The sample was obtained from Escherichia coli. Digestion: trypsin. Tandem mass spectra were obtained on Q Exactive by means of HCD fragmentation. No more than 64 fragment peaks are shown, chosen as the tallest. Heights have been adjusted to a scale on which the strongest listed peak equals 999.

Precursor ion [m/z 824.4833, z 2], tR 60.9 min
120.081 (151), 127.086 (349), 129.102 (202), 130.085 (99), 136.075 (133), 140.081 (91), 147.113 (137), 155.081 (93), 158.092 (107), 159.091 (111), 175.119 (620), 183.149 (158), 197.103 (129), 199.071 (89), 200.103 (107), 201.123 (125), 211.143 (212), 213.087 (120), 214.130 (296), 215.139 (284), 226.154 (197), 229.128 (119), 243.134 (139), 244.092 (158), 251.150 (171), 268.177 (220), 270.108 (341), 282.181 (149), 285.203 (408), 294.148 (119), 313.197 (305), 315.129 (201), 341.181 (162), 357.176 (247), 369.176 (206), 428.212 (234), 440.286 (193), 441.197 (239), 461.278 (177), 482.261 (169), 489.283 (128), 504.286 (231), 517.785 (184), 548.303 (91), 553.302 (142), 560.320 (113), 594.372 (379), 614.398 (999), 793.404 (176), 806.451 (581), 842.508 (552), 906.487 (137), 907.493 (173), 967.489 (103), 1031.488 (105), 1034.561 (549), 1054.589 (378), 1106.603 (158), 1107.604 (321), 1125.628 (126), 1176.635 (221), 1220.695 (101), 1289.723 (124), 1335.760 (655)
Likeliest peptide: [+57.0215]-RVPLAPDIDAAIIAR (highly likely, 85%)
Modifications: carbamidomethylation on the N-terminus
Formula: C73H126N22O21
Calculated monoisotopic mass: 1646.9468 Da
Error: +3.2 ppm
Explained intensity: 56%
Cleavages seen: 10 of 14
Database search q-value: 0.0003
Protein match: ATP-dependent zinc metalloprotease FtsH (ftsH, Q8X9L0)
Location: 337-351
Taxon: Escherichia coli
Neutral mass: 1646.952 Da
Labelled peaks: 614.40 (y6), 1335.76 (y13), 175.12 (y1), 806.45 (b7), 842.51 (y8), 1034.56 (b9), 285.20 (a2), 594.37 (b5), 1054.59 (y10), 1107.60 (y11-H2O), 313.20 (b2), 214.13 (b1), 441.20 (int(PDID)), 1176.64 (b11), 211.14 (int(PL)), 517.79 (b9++), 183.15 (int(PL-CO)), 282.18 (int(PLA)), 553.30 (b10++), 1125.63 (y11), 1289.72 (b12), 213.09 (int(PD)), 229.13 (y2-NH3), 158.09 (y1-NH3), 1220.70 (y12-H2O)